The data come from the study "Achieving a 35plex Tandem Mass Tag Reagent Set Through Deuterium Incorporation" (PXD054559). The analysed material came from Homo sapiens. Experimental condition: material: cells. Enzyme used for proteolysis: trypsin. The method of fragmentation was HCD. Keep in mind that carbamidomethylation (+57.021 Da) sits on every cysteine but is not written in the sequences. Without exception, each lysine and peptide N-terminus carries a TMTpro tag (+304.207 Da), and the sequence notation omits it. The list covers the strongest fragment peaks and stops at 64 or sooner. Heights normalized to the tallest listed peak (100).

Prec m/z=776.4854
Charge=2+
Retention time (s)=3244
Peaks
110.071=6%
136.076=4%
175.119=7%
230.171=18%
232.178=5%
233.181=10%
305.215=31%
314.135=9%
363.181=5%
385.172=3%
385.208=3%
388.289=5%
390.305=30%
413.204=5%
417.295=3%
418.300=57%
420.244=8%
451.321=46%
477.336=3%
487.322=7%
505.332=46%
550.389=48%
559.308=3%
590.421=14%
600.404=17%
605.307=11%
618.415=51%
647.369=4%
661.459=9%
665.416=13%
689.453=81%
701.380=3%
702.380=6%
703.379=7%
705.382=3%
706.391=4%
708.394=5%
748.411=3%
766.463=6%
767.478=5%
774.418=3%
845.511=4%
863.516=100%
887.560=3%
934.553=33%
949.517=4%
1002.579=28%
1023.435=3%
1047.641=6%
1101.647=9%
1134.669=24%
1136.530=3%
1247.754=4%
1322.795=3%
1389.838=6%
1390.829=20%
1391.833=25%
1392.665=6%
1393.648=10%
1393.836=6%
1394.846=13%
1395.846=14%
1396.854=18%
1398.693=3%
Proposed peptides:
- ISLAPTDVK - very high
Modified residues: only the fixed ones
Formula: C58[13C]14H124N12[15N]4O20
Theoretical neutral mass: 1550.9529 Da
Error: +2.2 ppm
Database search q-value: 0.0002
Source protein: Ataxin-2-like protein (ATXN2L, Q8WWM7)
Taxon: Homo sapiens
Assignments: whole tag 305.215 | internal PTD 314.135 | internal APTD 385.172 | a1 390.305 | internal PTDV 413.204 | b1 418.300 | y1 451.321 | a2 477.336 | b2-H2O 487.322 | b2 505.332 | y2 550.389 | a3 590.421 | b3-H2O 600.404 | b3 618.415 | a4 661.459 | y3 665.416 | b4 689.453 | y4 766.463 | prec-H2O++ 767.478 | y5-H2O 845.511 | y5 863.516 | b6 887.560 | y6 934.553 | b7 1002.579 | y7 1047.641 | b8 1101.647 | y8 1134.669
Apparently also in the isolation window: LLSSEDIEGMR [z=2] - y1 175.119 | y3 363.181 | y5 605.307 | b6 949.517 | y10 1136.530